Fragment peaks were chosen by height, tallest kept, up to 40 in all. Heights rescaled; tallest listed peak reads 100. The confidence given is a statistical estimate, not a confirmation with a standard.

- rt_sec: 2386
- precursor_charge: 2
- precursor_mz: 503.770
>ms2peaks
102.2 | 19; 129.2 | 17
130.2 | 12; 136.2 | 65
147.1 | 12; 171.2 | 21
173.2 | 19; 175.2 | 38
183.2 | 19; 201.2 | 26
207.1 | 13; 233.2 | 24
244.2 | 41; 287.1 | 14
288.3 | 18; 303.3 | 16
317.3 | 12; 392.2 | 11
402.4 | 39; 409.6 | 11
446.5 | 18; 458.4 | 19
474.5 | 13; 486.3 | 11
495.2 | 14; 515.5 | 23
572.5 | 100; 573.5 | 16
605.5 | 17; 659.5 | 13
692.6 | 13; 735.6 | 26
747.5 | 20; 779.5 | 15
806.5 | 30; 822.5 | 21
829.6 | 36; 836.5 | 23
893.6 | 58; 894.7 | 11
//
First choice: EAAYGIVQR
ID confidence: secure
Elemental formula: C44H71N13O14 | Explained intensity: 54% | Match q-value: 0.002 | From protein: Adenylosuccinate lyase (purB, Q9RSE6) | Location: 376-384 | Observed mass: 1005.525 Da | Order not fixed by the main ion series: E1-A2
Ion assignments: 102.2: a1; 136.2: imm(Y); 173.2: a2; 175.2: y1; 183.2: b2-18; 201.2: b2; 244.2: a3; 287.1: y5^2; 303.3: y2; 402.4: y3; 515.5: y4; 572.5: y5; 573.5: y5 isotope; 605.5: b6; 735.6: y6; 806.5: y7

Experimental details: The analysed material came from Deinococcus radiodurans R1 = ATCC 13939 = DSM 20539. enzyme=trypsin. These are HCD spectra. Fragment tolerance: 0.5 m/z.